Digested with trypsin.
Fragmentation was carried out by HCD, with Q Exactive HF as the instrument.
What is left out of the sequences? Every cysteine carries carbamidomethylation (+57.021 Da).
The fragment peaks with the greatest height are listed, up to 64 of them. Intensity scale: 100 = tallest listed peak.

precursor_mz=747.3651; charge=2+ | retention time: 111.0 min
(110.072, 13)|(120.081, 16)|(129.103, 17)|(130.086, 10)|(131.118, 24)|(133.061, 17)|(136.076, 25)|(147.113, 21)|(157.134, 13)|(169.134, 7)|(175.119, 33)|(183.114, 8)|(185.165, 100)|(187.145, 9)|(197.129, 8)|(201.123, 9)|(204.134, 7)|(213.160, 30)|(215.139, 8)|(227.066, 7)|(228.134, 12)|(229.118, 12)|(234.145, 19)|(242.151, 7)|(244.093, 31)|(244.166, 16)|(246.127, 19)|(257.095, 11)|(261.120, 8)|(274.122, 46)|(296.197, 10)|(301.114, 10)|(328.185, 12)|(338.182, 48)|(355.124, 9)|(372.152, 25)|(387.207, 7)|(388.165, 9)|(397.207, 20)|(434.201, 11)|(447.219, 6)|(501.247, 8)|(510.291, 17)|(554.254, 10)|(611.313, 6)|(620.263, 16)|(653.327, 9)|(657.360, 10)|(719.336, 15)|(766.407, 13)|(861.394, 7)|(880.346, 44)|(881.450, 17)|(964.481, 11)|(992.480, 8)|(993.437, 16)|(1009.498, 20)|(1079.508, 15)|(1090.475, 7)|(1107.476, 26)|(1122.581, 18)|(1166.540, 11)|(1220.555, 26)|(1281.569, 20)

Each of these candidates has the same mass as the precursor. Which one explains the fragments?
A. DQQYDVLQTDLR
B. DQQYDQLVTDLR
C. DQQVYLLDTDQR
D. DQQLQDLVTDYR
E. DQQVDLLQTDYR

Candidate D.

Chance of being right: 99%
Marked peaks:
immonium Y: 136.076
y1: 175.119
b2-NH3: 227.066
b2: 244.093
int DLV: 328.185
y2: 338.182
b3-NH3: 355.124
b3: 372.152
y4: 554.254
y5: 653.327
y6: 766.407
y8: 1009.498
y9: 1122.581